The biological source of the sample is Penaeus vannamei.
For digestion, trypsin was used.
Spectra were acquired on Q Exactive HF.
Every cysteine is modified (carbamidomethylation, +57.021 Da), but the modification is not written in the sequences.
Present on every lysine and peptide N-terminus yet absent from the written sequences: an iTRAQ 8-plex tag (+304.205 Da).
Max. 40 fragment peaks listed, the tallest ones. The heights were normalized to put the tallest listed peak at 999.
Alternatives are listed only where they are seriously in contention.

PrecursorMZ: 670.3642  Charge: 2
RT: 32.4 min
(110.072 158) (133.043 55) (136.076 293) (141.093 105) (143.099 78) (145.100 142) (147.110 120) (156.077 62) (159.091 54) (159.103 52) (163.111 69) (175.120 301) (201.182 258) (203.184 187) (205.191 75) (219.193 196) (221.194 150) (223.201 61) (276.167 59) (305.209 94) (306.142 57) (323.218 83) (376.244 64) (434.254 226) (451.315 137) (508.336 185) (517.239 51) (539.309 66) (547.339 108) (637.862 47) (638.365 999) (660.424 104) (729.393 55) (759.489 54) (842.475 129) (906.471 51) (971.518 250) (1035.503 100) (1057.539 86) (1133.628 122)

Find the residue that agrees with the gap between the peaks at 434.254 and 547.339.
The difference is 113.085, which corresponds to leucine or isoleucine (L/I), residue mass 113.084.

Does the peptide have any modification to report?
Yes. Modification list: oxidation on M6.

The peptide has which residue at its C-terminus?
The residue is arginine (R).

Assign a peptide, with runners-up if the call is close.
1. ELLVSM[+15.9949]GDR, 0.99

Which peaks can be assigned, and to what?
{"175.120": "y1", "434.254": "b1", "517.239": "y5-64", "547.339": "b2", "638.365": "prec-64^2", "660.424": "b3", "729.393": "y7-64", "759.489": "b4", "842.475": "y8-64", "906.471": "y8"}

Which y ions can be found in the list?
y1 and y8.

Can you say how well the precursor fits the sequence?
With a calculated m/z of 670.3633, the error comes to +1.4 ppm.

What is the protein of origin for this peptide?
Putative myosin regulatory light chain 2 smooth muscle (C7M84_016912, A0A423SLL0), residues 125 to 133.

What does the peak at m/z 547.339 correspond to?
m/z 547.339 is due to b2, that is, the first 2 residues (EL), charge 1+.